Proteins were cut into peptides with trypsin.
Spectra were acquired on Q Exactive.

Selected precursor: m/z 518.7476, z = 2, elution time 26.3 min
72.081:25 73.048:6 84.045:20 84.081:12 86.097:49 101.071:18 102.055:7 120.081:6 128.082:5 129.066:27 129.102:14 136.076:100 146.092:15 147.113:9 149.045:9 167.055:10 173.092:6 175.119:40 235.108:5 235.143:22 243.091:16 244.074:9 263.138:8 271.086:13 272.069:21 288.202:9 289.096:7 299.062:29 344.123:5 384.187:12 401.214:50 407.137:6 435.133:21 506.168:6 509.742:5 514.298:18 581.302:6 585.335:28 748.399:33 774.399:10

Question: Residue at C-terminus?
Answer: That is arginine (R).

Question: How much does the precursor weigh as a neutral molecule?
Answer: 1035.481 Da; that is (m/z − 1.00728) times 2.

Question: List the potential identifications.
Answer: QC[Carbamidomethyl]YALPER
Reliability: almost certain, 99%
Competing matches: none in contention

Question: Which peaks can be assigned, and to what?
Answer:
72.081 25 unassigned
73.048 6 unassigned
84.045 20 imm(E-18)
84.081 12 unassigned
86.097 49 imm(L/I)
101.071 18 a(1)
102.055 7 imm(E)
120.081 6 unassigned
128.082 5 unassigned
129.066 27 unassigned
129.102 14 unassigned
136.076 100 imm(Y)
146.092 15 unassigned
147.113 9 unassigned
149.045 9 unassigned
167.055 10 unassigned
173.092 6 unassigned
175.119 40 y(1)
235.108 5 internal-YA
235.143 22 unassigned
243.091 16 unassigned
244.074 9 unassigned
263.138 8 unassigned
271.086 13 b(2)-18
272.069 21 b(2)-17
288.202 9 unassigned
289.096 7 b(2)
299.062 29 unassigned
344.123 5 unassigned
384.187 12 y(3)-17
401.214 50 y(3)
407.137 6 unassigned
435.133 21 b(3)-17
506.168 6 b(4)-17
509.742 5 precursor-18^2+
514.298 18 y(4)
581.302 6 unassigned
585.335 28 y(5)
748.399 33 y(6)
774.399 10 unassigned

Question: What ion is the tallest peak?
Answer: m/z 136.076 is due to imm(Y), that is, the immonium ion of tyrosine.

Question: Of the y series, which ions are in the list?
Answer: y1, y3, y4, y5 and y6.

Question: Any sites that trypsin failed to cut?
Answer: No missed cleavages.

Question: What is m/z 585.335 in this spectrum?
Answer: Identity of m/z 585.335: y(5) - the last 5 residues (ALPER), charge 1+.